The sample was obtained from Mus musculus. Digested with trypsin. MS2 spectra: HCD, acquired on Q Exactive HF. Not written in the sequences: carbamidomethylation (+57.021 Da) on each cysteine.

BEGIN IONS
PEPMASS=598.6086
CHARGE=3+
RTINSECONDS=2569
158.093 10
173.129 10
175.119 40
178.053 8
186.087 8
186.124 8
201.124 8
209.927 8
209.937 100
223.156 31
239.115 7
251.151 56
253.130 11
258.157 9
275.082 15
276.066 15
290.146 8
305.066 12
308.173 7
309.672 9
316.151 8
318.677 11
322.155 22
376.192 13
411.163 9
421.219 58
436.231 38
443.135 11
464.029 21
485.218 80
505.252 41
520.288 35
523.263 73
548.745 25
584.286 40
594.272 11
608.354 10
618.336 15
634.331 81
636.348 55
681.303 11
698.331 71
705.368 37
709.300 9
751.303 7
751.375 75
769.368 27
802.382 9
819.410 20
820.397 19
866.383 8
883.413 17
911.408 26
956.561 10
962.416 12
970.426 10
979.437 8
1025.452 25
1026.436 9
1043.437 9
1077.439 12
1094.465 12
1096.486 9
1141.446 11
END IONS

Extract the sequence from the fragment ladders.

The precursor sits at m/z 598.6086 with charge 3+, so the neutral mass is 1792.804 Da.

y fragments, read from the C-terminus, starting with one water and one proton (19.018):
y1 175.119: +156.101 = R
y2 322.155: +147.036 = M(+15.99)
y3 485.218: +163.063 = Y
y4 584.286: +99.068 = V
y5 698.331: +114.045 = N
y6 769.368: +71.037 = A
y7 883.413: +114.045 = N
y8 1043.437: +160.024 = C(+57.02)
Remaining mass between the last y ion and MH+: 750.37 = an open gap

Reading from the N-terminal end, the b series starts at a proton (1.007):
b2 251.151: +250.144 = maybe H + L/I; order not shown
b3 308.173: +57.022 = G
b4 436.231: +128.058 = Q
b5 523.263: +87.032 = S
b6 636.348: +113.085 = L/I
b7 751.375: +115.027 = D
b8 911.408: +160.033 = C(+57.02)
b9 1025.452: +114.044 = N
b10 1096.486: +71.034 = A

Combined: [250.144 Da]GQSLDCNANVYM[Oxidation]R. These steps give only the mass of each gap. L stands for leucine or isoleucine, which have the same mass.

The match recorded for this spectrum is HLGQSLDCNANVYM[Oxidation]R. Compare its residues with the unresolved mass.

250.144 = HL (calculated 250.143)
The peptide's calculated mass is 1792.798 Da.

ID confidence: 99%
Fragment ions:
158.093 y1-NH3
173.129 internal-SL-CO
175.119 y1
186.087 internal-GQ
201.124 internal-SL
223.156 a2
251.151 b2
253.130 b5-H2O++
258.157 y2-CH4SO
275.082 internal-CN
276.066 internal-DC
308.173 b3
309.672 b6-H2O++
316.151 internal-SLD
318.677 b6++
322.155 y2
376.192 b7++
421.219 y3-CH4SO
436.231 b4
485.218 y3
505.252 b5-H2O
520.288 y4-CH4SO
523.263 b5
548.745 b10++
584.286 y4
608.354 a6
618.336 b6-H2O
634.331 y5-CH4SO
636.348 b6
681.303 y5-NH3
698.331 y5
705.368 y6-CH4SO
751.375 b7
769.368 y6
819.410 y7-CH4SO
866.383 y7-NH3
883.413 y7
911.408 b8
979.437 y8-CH4SO
1025.452 b9
1043.437 y8
1094.465 y9-CH4SO
1096.486 b10
1141.446 y9-NH3